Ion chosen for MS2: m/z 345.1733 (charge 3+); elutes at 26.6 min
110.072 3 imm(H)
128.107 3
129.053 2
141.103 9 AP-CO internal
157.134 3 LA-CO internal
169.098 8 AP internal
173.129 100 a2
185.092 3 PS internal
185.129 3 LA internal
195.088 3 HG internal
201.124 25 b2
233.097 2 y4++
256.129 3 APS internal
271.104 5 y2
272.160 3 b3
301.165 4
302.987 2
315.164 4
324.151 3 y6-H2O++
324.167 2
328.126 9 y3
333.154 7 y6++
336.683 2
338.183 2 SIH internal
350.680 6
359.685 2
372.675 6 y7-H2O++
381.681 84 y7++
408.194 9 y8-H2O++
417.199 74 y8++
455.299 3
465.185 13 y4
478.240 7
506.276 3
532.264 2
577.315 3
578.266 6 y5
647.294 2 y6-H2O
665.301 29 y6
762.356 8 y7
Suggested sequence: SLAPSIHGHD, 99%
Formula: C44H68N14O15 | Share of listed intensity explained: 90% | Bond coverage: 7 of 9 | Protein's organism: Homo sapiens

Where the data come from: The biological material was derived from Homo sapiens. Fragmentation was carried out by HCD.